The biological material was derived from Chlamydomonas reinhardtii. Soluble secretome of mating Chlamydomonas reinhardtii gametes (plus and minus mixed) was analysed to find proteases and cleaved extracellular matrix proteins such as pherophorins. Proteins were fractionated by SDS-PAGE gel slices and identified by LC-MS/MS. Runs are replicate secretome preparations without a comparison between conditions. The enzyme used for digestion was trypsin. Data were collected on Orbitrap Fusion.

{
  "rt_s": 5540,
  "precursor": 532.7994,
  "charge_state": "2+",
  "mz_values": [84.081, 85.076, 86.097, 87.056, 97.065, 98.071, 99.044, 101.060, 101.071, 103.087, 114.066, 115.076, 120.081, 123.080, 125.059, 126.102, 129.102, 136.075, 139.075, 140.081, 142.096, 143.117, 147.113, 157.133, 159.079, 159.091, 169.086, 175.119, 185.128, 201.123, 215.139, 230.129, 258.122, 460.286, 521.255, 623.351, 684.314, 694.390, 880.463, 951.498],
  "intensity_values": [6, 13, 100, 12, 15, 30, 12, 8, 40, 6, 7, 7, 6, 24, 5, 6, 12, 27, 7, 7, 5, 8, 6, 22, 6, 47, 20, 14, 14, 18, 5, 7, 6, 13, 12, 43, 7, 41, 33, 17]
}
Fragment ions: [(175.119, "y1+"), (460.286, "y4+"), (623.351, "y5+"), (694.390, "y6+"), (880.463, "y7+"), (951.498, "y8+"), (185.128, "b2+"), (157.133, "a2+"), (215.139, "int(TI)"), (230.129, "int(AW-CO)"), (258.122, "int(AW)"), (86.097, "immonium L/I"), (136.075, "immonium Y"), (159.091, "immonium W")]
Peptide candidates: {"IAWAYATIR": "confident"}
Formula: C51H77N13O12
Matched intensity: 56%
Bond coverage: 6 of 8
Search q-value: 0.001
From protein: Uncharacterized protein (CHLRE_08g381450v5, A0A2K3DI34)
Taxon: Chlamydomonas reinhardtii
Neutral mass: 1063.584 Da
Order taken from the database: A6-I8